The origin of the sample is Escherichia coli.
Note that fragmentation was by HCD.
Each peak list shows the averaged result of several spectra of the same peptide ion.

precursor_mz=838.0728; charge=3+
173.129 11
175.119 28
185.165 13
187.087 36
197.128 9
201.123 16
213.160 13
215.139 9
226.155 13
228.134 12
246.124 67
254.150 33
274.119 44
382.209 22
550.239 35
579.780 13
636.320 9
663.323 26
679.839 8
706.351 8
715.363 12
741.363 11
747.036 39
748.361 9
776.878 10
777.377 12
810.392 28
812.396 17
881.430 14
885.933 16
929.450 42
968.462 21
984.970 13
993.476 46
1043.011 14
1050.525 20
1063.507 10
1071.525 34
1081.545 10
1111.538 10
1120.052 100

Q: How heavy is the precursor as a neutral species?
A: The m/z less the proton mass (1.00728), all multiplied by 3, is 2511.197 Da.

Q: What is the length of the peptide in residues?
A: Number of residues: 22.

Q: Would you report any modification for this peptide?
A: Reportable modification: yes; carbamidomethylation on C21.

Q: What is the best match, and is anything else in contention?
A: SWPGVQSFAGREELSAFLSQC[Carbamidomethyl]R, probability 99%

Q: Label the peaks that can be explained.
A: int(LS-CO) at 173.129 | y1 at 175.119 | int(LS) at 201.123 | int(VQ) at 228.134 | a2 at 246.124 | int(PGV) at 254.150 | b2 at 274.119 | int(PGVQ) at 382.209 | y4 at 550.239 | y5 at 663.323 | y20+++ at 747.036 | y13++ at 776.878 | y13++ isotope at 777.377 | y6 at 810.392 | y14++ at 812.396 | y7 at 881.430 | y15++ at 885.933 | y16++ at 929.450 | y8 at 968.462 | y17-NH3++ at 984.970 | y17++ at 993.476 | y18++ at 1043.011 | y19++ at 1071.525 | y9 at 1081.545 | y20-NH3++ at 1111.538 | y20++ at 1120.052